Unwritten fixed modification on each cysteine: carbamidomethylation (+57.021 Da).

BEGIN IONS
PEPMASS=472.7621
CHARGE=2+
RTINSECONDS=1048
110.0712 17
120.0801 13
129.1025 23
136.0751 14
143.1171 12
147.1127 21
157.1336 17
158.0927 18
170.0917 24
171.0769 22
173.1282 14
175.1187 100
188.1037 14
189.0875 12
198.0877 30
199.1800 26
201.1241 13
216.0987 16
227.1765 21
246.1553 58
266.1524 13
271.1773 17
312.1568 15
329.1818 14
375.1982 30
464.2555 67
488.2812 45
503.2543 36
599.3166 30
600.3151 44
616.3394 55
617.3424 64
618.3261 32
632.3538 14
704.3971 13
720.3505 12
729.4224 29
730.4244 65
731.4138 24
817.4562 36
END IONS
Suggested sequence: QSLQLEAR [confident]
PTMs: none | Elemental formula: C39H69N13O14 | Matched intensity: 42% | Cleavages seen: 6 of 7 | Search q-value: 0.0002 | From protein: Periplakin (PPL, F1N2K8) | Precursor neutral mass: 943.510 Da
Annotation: y_1-NH3 (158.0927), internal-SL-CO (173.1282), y_1 (175.1187), a_2 (188.1037), b_2-H2O (198.0877), internal-SL (201.1241), b_2 (216.0987), y_2 (246.1553), b_3-NH3 (312.1568), b_3 (329.1818), y_3 (375.1982), y_4 (488.2812), y_5-NH3 (599.3166), y_5 (616.3394), y_6 (729.4224)

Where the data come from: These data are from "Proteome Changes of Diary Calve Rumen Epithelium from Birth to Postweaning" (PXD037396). This one is from Bos taurus. Experimental condition: strain: Holstein; material: rumen epithelium. Digestion protease: trypsin. Setup: Q Exactive HF, HCD.